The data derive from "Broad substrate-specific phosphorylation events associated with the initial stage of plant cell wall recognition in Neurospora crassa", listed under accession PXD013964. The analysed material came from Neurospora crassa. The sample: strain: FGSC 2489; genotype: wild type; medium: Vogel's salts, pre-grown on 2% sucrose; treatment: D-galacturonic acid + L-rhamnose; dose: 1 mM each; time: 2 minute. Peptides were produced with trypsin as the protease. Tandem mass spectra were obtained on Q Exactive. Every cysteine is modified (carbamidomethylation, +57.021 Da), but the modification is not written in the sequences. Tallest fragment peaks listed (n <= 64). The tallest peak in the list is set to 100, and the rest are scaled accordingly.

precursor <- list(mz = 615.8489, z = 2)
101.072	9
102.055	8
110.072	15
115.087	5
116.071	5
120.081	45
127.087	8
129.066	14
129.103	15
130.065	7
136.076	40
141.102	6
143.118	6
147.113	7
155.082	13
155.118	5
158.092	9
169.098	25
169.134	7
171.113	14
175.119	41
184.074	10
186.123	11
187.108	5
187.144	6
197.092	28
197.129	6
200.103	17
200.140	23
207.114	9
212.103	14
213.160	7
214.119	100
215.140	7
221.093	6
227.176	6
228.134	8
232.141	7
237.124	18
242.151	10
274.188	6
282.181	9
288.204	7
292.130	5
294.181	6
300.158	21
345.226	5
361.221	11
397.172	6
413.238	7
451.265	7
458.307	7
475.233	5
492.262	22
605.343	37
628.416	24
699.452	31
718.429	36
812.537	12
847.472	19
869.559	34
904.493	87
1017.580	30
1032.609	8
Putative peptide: VNIGQ(+0.98)IIMSVR - 99%
Elemental formula: C53H95N15O16S
Theoretical neutral mass: 1229.6802 Da
Precursor error: +2.5 ppm
Backbone bonds with an ion: 9 of 10
Taxon: Neurospora crassa
Measured neutral mass: 1229.683 Da
Peak assignments:
101.072	9 [none]
102.055	8 [none]
110.072	15 [none]
115.087	5 [none]
116.071	5 [none]
120.081	45 [none]
127.087	8 [none]
129.066	14 [none]
129.103	15 [none]
130.065	7 [none]
136.076	40 [none]
141.102	6 [none]
143.118	6 [int. IG-CO]
147.113	7 [none]
155.082	13 [none]
155.118	5 [none]
158.092	9 [y1-NH3]
169.098	25 [int. SV-H2O]
169.134	7 [none]
171.113	14 [int. IG]
175.119	41 [y1]
184.074	10 [none]
186.123	11 [a2]
187.108	5 [int. SV]
187.144	6 [none]
197.092	28 [b2-NH3]
197.129	6 [none]
200.103	17 [none]
200.140	23 [int. NI-CO]
207.114	9 [none]
212.103	14 [none]
213.160	7 [none]
214.119	100 [b2]
215.140	7 [none]
221.093	6 [none]
227.176	6 [int. II]
228.134	8 [int. NI]
232.141	7 [none]
237.124	18 [none]
242.151	10 [none]
274.188	6 [y2]
282.181	9 [none]
288.204	7 [none]
292.130	5 [none]
294.181	6 [none]
300.158	21 [int. IGQ(+0.98)]
345.226	5 [none]
361.221	11 [y3]
397.172	6 [none]
413.238	7 [int. IGQ(+0.98)I]
451.265	7 [none]
458.307	7 [none]
475.233	5 [y4-NH3]
492.262	22 [y4]
605.343	37 [y5]
628.416	24 [none]
699.452	31 [none]
718.429	36 [y6]
812.537	12 [none]
847.472	19 [y7]
869.559	34 [none]
904.493	87 [y8]
1017.580	30 [y9]
1032.609	8 [none]